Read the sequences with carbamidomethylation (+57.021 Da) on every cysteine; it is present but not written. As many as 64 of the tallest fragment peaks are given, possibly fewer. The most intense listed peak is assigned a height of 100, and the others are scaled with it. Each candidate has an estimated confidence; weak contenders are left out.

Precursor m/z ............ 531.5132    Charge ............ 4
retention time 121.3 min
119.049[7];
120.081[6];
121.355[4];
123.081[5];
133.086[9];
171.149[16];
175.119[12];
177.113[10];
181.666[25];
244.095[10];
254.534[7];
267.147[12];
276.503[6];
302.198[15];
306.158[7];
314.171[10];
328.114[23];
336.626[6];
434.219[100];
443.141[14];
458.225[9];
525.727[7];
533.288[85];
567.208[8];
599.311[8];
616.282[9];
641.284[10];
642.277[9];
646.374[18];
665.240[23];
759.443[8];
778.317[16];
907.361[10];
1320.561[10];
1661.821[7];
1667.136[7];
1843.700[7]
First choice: VVDPDDIETLQDLIVGAMR and an aluminium ion in place of three protons (+23.958 Da), position not fixed by the fragments - 90%
Protein's organism: Mycobacterium tuberculosis
Identified fragments: 171.149 (a2); 175.119 (y1); 244.095 (internal-QD); 267.147 (y5^2+); 306.158 (y2); 314.171 (b3); 434.219 (y4); 458.225 (internal-TLQD); 533.288 (y5); 646.374 (y6); 665.240 (b6); 759.443 (y7); 778.317 (b7); 907.361 (b8)

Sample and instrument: Derived from Mycobacterium tuberculosis H37Rv. Proteolysis was carried out with trypsin. Recorded on Orbitrap Eclipse.